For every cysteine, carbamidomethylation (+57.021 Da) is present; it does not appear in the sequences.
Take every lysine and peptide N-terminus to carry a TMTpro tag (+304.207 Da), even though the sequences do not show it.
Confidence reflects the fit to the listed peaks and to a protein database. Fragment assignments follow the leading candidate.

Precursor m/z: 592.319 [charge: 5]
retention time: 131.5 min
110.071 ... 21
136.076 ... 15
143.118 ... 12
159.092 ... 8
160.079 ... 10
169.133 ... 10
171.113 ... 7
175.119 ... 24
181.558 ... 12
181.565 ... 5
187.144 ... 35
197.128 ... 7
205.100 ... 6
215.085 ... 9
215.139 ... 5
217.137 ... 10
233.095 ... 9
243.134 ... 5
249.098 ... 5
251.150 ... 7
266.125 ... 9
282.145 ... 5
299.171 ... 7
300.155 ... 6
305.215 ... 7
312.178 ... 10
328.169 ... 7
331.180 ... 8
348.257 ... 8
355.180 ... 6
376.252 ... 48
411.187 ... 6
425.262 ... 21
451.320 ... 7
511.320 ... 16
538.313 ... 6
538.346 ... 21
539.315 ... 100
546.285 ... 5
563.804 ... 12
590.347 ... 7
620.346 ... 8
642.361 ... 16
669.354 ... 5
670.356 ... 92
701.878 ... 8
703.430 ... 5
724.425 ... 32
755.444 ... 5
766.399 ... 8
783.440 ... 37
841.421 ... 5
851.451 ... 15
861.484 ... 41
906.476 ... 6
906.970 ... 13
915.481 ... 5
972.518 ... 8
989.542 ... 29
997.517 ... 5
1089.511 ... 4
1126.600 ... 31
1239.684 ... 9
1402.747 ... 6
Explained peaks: y(1)+ = 175.12, y(2)+ = 312.18, y(3)+ = 425.26, y(4)+ = 538.35, y(5)+ = 724.43, y(6)+ = 861.48, y(7)+ = 989.54, y(8)+ = 1126.60, y(8)++ = 563.80, y(9)+ = 1239.68, y(9)++ = 620.35, y(10)+ = 1402.75, y(10)++ = 701.88, y(11)++ = 766.40, y(13)++ = 851.45, y(14)++ = 915.48, b(1)+ = 376.25, b(2)+ = 539.32, b(3)+ = 670.36, b(4)+ = 783.44, y(7)-NH3+ = 972.52, y(14)-H2O++ = 906.48, y(14)-NH3++ = 906.97, b(6)-H2O+ = 997.52, a(1)+ = 348.26, a(2)+ = 511.32, a(3)+ = 642.36, a(4)+ = 755.44, internal-GL-CO = 143.12, internal-GL = 171.11, internal-TL-CO = 187.14, internal-TL-H2O = 197.13, internal-MT-CO = 205.10, internal-MT-H2O = 215.09, internal-TL = 215.14, internal-MT = 233.10, internal-LE = 243.13, internal-LH = 251.15, internal-HQ = 266.13, internal-GLE-H2O = 282.15, internal-LQG = 299.17, internal-GLE = 300.16, immonium H = 110.07, immonium Y = 136.08, immonium W = 159.09, tag ion = 305.22
Shortlist:
- AYMLMTLQGLEYLHQHWILHR (confidence 99%)
Calculated monoisotopic mass: 2956.5529 Da | Matched intensity: 87% | Backbone bonds with an ion: 17 of 20 | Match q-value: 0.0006

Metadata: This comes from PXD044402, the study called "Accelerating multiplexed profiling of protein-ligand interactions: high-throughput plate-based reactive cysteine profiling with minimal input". The sample under study is from Homo sapiens. The study develops a plate-based, low-input, 18-plex TMT reactive cysteine profiling platform and uses it to screen electrophile libraries and covalent drugs for cysteine engagement in native human cell proteomes. Compound-treated lysates are labelled with a desthiobiotin iodoacetamide probe, multiplexed with TMT, enriched on streptavidin and analysed by LC-MS/MS. Recorded for this sample: strain: HEK293T; material: cell lysate; extract: DBIA-labelled cysteine peptides, streptavidin enrichment. Protein cleavage by trypsin. Acquisition: HCD on Orbitrap Eclipse.